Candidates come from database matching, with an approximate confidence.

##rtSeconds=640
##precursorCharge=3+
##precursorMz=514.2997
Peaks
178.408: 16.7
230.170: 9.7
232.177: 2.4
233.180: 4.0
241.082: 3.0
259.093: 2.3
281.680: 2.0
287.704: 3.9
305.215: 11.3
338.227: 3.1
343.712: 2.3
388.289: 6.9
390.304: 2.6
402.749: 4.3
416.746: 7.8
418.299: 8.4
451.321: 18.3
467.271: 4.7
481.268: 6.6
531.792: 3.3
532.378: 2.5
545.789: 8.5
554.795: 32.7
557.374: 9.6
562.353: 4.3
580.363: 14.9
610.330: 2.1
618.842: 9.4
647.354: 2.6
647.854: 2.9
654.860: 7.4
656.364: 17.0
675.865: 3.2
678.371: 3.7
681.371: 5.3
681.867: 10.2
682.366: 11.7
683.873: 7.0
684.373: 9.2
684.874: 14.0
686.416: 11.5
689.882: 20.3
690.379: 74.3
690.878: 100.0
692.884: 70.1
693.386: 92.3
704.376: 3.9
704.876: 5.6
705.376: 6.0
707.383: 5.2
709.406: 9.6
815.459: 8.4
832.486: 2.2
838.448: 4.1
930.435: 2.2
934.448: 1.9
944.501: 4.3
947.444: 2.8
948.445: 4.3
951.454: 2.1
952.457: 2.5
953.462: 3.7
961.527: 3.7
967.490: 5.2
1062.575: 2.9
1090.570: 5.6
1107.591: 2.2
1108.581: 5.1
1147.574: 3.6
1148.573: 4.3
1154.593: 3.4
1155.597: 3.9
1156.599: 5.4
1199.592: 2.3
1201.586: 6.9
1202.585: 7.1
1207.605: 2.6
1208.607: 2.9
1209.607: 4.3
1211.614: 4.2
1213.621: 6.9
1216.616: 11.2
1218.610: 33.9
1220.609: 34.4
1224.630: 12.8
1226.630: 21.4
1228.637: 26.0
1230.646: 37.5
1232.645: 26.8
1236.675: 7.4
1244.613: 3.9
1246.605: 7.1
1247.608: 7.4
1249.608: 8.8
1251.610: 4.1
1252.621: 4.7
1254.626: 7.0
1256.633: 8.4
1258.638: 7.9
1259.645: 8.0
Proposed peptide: (+304.21)-LREEEEK(+304.21) (0.60); or (+304.21)-RLEEEEK(+304.21) (0.30)
Observed mass: 1539.877 Da
Peak assignments, taking the likeliest candidate:
281.68 → y2-H2O²⁺
287.70 → b2²⁺
305.22 → whole tag
343.71 → b3-NH3²⁺
390.30 → a1
416.75 → b4²⁺
418.30 → b1
451.32 → y1
481.27 → b5²⁺
545.79 → b6²⁺
557.37 → b2-NH3
562.35 → y2-H2O
580.36 → y2
686.42 → b3-NH3
709.41 → y3
815.46 → b4-NH3
832.49 → b4
838.45 → y4
944.50 → b5-NH3
961.53 → b5
967.49 → y5
1062.58 → a6
1090.57 → b6

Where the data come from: Material from Homo sapiens was analysed. The digestion used trypsin. Fragmentation: HCD; instrument: Orbitrap Fusion Lumos.